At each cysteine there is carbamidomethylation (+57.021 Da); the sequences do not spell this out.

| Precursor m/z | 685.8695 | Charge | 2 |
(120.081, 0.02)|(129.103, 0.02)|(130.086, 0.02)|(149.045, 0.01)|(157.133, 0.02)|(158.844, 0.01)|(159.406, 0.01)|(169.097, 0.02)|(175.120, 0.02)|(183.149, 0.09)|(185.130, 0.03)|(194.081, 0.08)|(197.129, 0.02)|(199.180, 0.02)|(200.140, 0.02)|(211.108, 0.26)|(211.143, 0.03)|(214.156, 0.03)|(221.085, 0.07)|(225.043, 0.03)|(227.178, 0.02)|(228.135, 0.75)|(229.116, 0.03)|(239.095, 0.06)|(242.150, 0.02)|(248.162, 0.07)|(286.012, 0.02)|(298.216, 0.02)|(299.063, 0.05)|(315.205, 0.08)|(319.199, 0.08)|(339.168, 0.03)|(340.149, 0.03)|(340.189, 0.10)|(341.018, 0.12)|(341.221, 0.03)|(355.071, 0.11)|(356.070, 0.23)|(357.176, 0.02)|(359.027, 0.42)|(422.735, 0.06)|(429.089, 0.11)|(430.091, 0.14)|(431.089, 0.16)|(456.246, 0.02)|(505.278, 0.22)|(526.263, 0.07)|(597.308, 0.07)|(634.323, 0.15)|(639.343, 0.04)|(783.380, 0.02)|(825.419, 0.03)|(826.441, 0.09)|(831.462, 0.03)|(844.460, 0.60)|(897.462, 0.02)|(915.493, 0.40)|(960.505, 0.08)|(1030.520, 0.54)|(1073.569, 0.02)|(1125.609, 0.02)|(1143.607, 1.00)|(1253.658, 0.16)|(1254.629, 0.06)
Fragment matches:
- 129.10: y(1)-H2O
- 130.09: y(1)-NH3
- 169.10: internal AP
- 183.15: internal PI-CO
- 200.14: a(2)
- 211.11: b(2)-NH3
- 211.14: internal PI
- 214.16: internal QL-CO
- 228.14: b(2)
- 242.15: internal QL
- 248.16: y(2)
- 319.20: y(3)
- 340.19: internal PIE
- 341.22: b(3)
- 357.18: internal QLD
- 422.74: y(7)++
- 456.25: b(4)
- 505.28: y(4)
- 597.31: internal PIEWA
- 634.32: y(5)
- 826.44: y(7)-H2O
- 844.46: y(7)
- 915.49: y(8)
- 1030.52: y(9)
- 1125.61: y(10)-H2O
- 1143.61: y(10)
- 1253.66: y(11)-H2O
- 1254.63: y(11)-NH3
ID: VQLDAPIEWATK (prob. 99%)
Intensity explained: 68%
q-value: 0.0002
Organism: Trichoplusia ni

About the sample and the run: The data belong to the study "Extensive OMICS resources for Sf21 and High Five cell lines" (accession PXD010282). Species listed for the study: Spodoptera frugiperda and Trichoplusia ni. Recorded for this sample: strain: High Five; material: cells; extract: tryptic peptides, high pH reversed-phase prefractionated; method: MaxQuant Andromeda peak list, HCD FTMS. The peptides come from proteins digested with trypsin. The peak lists were processed by MaxQuant, which moves fragments of known charge to their 1+ m/z.